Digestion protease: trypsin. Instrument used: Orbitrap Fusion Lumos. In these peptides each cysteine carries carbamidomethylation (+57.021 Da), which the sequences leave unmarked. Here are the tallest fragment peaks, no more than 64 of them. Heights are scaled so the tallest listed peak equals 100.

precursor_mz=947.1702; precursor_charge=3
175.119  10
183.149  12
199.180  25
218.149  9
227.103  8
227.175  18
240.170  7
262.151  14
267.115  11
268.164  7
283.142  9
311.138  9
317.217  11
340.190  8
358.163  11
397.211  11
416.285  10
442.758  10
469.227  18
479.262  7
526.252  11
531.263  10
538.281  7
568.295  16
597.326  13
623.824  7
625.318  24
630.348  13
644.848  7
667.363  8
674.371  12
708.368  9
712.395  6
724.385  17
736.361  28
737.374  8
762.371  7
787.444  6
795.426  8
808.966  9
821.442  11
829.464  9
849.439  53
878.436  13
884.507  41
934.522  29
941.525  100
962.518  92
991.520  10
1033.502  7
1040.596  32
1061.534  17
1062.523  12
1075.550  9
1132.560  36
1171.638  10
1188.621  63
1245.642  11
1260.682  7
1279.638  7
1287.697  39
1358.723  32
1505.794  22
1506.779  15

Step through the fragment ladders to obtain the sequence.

The precursor at m/z 947.1702, charge 3+, has a neutral mass of 2838.489 Da.

y ladder (C-terminus first), start = water + proton (19.018):
y2 218.149: +199.131 = a gap that fits A + K (order open)
y3 317.217: +99.068 = V
y4 416.285: +99.068 = V
y6 674.371: +258.086 = maybe E + E
y7 787.444: +113.073 = L/I
y8 884.507: +97.063 = P
y9 941.525: +57.018 = G
y10 1040.596: +99.071 = V
y11 1171.638: +131.042 = M
Difference between MH+ and the last y ion: 1667.86 = a gap (residues unknown)

Start at 1.007 (a proton) and follow the b series from the N-terminus:
b2 227.175: +226.168 = maybe L/I + L/I
b? 712.395: +485.220 = a gap (residues unknown)
b? 849.439: +137.044 = H
b? 962.518: +113.079 = L/I
b? 1188.621: +226.103 = a gap that fits E + P (order open)
b? 1287.697: +99.076 = V
b? 1358.723: +71.026 = A
b? 1505.794: +147.071 = F

The complement of y 1171.638 lies 163.07 from b 1505.794: Y

These steps get as far as (226.168 Da)(485.220 Da)HL(226.103 Da)VAFYMVGPL(258.086 Da)VV(199.131 Da), leaving the gaps open. Each L may be isoleucine.

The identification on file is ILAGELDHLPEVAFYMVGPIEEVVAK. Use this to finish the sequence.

226.168: IL, 226.168 by calculation
485.220: AGELD, 485.212 by calculation
226.103: PE, 226.095 by calculation
258.086: EE, 258.085 by calculation
199.131: AK, 199.132 by calculation
Calculated mass 2838.488 Da; observed 2838.489 Da.

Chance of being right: 99%
Peak labels:
199.180 → a2
218.149 → y2
227.103 → int. PE
227.175 → b2
268.164 → int. GPI
283.142 → int. FY-28
311.138 → int. FY
317.217 → y3
416.285 → y4
442.758 → y8(2+)
469.227 → int. PIEE
479.262 → int. LDHL
568.295 → int. PIEEV
667.363 → int. PIEEVV
674.371 → y6
712.395 → b7
787.444 → y7
849.439 → b8
884.507 → y8
941.525 → y9
962.518 → b9
1040.596 → y10
1171.638 → y11
1188.621 → b11
1287.697 → b12
1358.723 → b13
1505.794 → b14